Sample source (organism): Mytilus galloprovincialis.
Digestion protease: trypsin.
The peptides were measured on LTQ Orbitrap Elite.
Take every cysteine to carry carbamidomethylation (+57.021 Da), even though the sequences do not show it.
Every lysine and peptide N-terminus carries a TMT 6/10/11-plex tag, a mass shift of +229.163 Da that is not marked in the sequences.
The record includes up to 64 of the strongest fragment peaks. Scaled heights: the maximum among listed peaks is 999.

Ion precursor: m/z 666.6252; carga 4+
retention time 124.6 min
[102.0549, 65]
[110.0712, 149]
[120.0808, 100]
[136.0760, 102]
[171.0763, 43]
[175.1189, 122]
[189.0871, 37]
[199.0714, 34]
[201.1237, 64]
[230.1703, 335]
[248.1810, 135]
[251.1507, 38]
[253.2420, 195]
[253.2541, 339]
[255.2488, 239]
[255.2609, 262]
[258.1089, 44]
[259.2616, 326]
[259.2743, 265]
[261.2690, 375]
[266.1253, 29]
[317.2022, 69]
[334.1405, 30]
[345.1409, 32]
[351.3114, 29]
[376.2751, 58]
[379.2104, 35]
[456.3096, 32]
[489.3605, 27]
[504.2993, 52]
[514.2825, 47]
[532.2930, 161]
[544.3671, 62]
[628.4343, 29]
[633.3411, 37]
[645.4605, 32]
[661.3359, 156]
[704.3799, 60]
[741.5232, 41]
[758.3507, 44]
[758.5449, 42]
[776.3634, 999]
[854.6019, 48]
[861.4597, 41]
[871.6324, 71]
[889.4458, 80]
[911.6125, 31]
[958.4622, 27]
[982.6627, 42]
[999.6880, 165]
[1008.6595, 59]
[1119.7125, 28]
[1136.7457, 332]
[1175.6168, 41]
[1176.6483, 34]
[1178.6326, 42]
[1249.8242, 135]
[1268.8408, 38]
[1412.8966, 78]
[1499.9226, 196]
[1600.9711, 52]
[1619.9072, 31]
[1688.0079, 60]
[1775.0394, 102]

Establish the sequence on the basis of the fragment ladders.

The uncharged mass of the precursor at m/z 666.6252 (4+) is 2662.472 Da.

y-ion series, C-terminus onward, starting at 19.018 (water plus a proton):
y1 175.1189: +156.1011 = R
y3 645.4605: +470.3416 = perhaps K(+229.16) + L/I (order unknown)
y4 758.5449: +113.0844 = L/I
y5 871.6324: +113.0875 = L/I
y6 999.6880: +128.0556 = Q
y7 1136.7457: +137.0577 = H
y8 1249.8242: +113.0785 = L/I
y9 1412.8966: +163.0724 = Y
y10 1499.9226: +87.0260 = S
y11 1600.9711: +101.0485 = T
y12 1688.0079: +87.0368 = S
y13 1775.0394: +87.0315 = S
How far from the last y ion to MH+? 888.44 = an unread stretch

Here is the b series, read from the N-terminus and starting from a proton (1.007):
b1 317.2022: +316.1949 = S with the terminal +229.16
b3 532.2930: +215.0908 = perhaps N + T, or Q + S (order unknown)
b4 661.3359: +129.0429 = E
b5 776.3634: +115.0275 = D
b6 889.4458: +113.0824 = L/I

Putting the steps together: S{215.0908}EDLSSTSYLHQLL{470.3416}R. This is not a full sequence. Read L as L or I.

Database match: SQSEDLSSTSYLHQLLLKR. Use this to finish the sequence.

QS accounts for the 215.0908 gap (calc. 215.091).
LK[TMT6plex] accounts for the 470.3416 gap (calc. 470.342).
Calculated mass 2662.470 Da; observed 2662.472 Da.

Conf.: 99%
Peak assignments: 175.1189 (y_1 +R), 645.4605 (y_3 +LK), 758.5449 (y_4 +L), 871.6324 (y_5 +L), 999.6880 (y_6 +Q), 1136.7457 (y_7 +H), 1249.8242 (y_8 +L), 1412.8966 (y_9 +Y), 1499.9226 (y_10 +S), 1600.9711 (y_11 +T), 1688.0079 (y_12 +S), 1775.0394 (y_13 +S), 317.2022 (b_1 +S), 532.2930 (b_3 +QS), 661.3359 (b_4 +E), 776.3634 (b_5 +D), 889.4458 (b_6 +L), 628.4343 (y_3-NH3), 741.5232 (y_4-NH3), 854.6019 (y_5-NH3), 982.6627 (y_6-NH3), 1119.7125 (y_7-NH3), 514.2825 (b_3-H2O), 758.3507 (b_5-H2O), 958.4622 (b_7-H2O), 504.2993 (a_3), 633.3411 (a_4), 171.0763 (internal-ST-H2O), 189.0871 (internal-ST), 201.1237 (internal-LS), 251.1507 (internal-LH), 266.1253 (internal-HQ), 345.1409 (internal-QSE), 379.2104 (internal-LHQ), 102.0549 (E immonium), 110.0712 (H immonium), 136.0760 (Y immonium), 230.1703 (cleaved tag)